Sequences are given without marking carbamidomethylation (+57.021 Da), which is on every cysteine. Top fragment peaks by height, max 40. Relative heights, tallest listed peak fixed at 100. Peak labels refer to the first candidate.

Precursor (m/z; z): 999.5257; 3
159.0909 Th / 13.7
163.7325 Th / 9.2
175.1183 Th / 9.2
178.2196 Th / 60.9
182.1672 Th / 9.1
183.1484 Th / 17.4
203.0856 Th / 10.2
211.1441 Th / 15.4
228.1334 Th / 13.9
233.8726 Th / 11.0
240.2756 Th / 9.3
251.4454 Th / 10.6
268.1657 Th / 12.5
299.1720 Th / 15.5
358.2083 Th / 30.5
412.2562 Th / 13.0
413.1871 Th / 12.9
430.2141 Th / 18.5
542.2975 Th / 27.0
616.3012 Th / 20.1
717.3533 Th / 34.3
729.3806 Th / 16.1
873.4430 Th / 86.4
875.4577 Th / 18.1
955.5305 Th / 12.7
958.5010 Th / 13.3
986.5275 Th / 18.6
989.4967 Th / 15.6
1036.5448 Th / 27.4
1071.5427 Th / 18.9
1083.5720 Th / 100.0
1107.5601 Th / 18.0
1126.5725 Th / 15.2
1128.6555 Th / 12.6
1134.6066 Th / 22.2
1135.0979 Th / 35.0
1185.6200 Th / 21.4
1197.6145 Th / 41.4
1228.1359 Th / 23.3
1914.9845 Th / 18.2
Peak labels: {"358.2083": "y3", "616.3012": "y6", "717.3533": "y7", "873.4430": "y9", "986.5275": "y10", "1083.5720": "y11", "542.2975": "y11 2+", "1197.6145": "y12", "1036.5448": "y20 2+", "1134.6066": "y22 2+", "203.0856": "b2", "430.2141": "b4", "729.3806": "b6", "413.1871": "b4-NH3", "183.1484": "internal-PI-CO", "211.1441": "internal-PI", "228.1334": "internal-LN", "268.1657": "internal-PIG", "299.1720": "internal-ALN", "412.2562": "internal-ALNL", "159.0909": "immonium W"}
Proposed peptide: MALNLWPVPHGLEDLLNPIGVTGSNPNK
Match probability: 90%
Modified residues: none; Calculated monoisotopic mass: 2995.5590 Da; Mass error: -1.2 ppm; Matched intensity: 62%; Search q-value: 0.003; Protein's organism: Homo sapiens; Neutral mass: 2995.555 Da; Order not shown by the fragments: M1-A2, L3-N4, L5-W6, P7-V8, P9-L16, G20-V21, G23-N25, P26-K28

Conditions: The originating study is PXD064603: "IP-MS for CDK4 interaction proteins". Source organism: Homo sapiens. HEK-293T cells transfected with Flag-CDK4 or Flag empty vector for 48 h, NP-40 lysis, Flag M2-agarose immunoprecipitation, SDS-PAGE, in-gel digestion; Orbitrap Fusion Lumos LC-MS/MS. Sample details: strain: HEK-293T; material: cells; genotype: Flag empty vector; treatment: anti-Flag immunoprecipitation; time: 48 h after transfection; extract: Flag M2-agarose pull-down, SDS-PAGE. The digesting enzyme was trypsin. Run on Orbitrap Fusion Lumos, fragmented with HCD.